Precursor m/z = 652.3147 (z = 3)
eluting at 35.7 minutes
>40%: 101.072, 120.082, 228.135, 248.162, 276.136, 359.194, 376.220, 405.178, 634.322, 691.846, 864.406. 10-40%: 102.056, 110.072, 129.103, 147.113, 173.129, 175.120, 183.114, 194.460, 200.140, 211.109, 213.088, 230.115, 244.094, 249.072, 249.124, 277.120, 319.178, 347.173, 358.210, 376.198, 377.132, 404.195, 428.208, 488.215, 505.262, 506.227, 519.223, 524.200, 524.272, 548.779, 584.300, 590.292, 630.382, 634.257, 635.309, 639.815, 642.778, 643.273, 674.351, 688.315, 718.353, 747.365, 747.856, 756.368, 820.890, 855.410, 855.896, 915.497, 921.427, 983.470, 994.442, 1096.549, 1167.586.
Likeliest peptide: LNSEQ(+0.98)SQALQHQQETGR (prob. 95%)
Elemental formula: C78H127N27O32
Mass error: +4.2 ppm
Intensity explained: 40%
Protein: Envoplakin (EVPL, Q92817)
Protein's organism: Homo sapiens
Annotated peaks:
y(1)+ +R	175.12
y(5)+	590.29
y(6)+ +Q	718.35
y(7)+ +H	855.41
y(7)++	428.21
y(8)+ +Q	983.47
y(9)+ +L	1096.55
y(9)++	548.78
y(10)+ +A	1167.59
y(10)++	584.30
y(12)++ +SQ	691.85
y(13)++ +Q(+0.98)	756.37
y(14)++ +E	820.89
y(15)++ +S	864.41
y(16)++ +N	921.43
b(2)+ +LN	228.14
y(11)-NH3++	639.82
y(13)-NH3++	747.86
y(15)-NH3++	855.90
b(2)-NH3+	211.11
a(2)+	200.14
Imm-Q	101.07
Imm-E	102.06
Imm-H	110.07

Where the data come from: The origin of the sample is Homo sapiens. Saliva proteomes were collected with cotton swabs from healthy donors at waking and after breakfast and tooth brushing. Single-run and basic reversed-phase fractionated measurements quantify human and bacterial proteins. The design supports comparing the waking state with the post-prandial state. Sample details: material: saliva; clinical group: healthy. Proteins were proteolysed with trypsin. Precursor fragmentation: HCD.